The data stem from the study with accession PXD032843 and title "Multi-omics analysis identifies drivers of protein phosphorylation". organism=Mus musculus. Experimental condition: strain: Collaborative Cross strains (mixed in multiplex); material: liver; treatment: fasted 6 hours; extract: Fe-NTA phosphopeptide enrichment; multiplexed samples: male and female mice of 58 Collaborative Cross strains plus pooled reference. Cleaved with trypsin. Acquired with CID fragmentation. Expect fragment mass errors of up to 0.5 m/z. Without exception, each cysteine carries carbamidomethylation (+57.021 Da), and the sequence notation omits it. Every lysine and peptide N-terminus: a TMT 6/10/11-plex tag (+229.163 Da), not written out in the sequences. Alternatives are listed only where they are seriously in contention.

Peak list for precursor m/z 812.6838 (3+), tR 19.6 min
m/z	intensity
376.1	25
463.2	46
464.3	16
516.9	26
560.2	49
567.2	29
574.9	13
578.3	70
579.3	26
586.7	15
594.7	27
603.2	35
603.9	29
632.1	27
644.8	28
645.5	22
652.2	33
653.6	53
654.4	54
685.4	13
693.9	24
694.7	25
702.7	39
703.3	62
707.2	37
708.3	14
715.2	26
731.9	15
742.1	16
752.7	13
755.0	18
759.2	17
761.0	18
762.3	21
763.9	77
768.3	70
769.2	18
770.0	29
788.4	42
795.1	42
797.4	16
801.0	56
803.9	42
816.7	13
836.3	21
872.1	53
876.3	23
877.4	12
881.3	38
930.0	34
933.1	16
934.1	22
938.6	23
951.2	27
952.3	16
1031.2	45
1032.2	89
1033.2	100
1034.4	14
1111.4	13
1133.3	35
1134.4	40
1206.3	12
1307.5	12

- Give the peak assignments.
  y1 376.1 | y2 463.2 | y2 13C 464.3 | b9++ 567.2 | y8-H3PO4++ 574.9 | y3 578.3 | y3 13C 579.3 | b10-H2O++ 586.7 | y9-H3PO4++ 603.2 | b4 632.1 | y9++ 652.2 | y10++ 702.7 | y4 707.2 | y4 13C 708.3 | y12-H3PO4++ 731.9 | y11++ 752.7 | b13++ 801.0 | b14-H3PO4++ 816.7 | y5 836.3 | b6 876.3 | b6 13C 877.4 | b15-H3PO4++ 881.3 | b15++ 930.0 | b16-H3PO4++ 938.6 | y6 951.2 | y6 13C 952.3 | b17++ 1031.2 | b8 1032.2 | b9 1133.3

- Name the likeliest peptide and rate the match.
  1) SDAEEDGVTGS(ph)QDEEDSK [secure, 99%]

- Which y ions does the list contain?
  y1, y2, y3, y4, y5, y6, y9, y10 and y11.

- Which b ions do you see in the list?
  b4, b6, b8, b9, b13, b15 and b17.

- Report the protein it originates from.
  Calnexin (Canx, P35564), residues 553 to 570.

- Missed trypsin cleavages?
  Missed cleavages: none.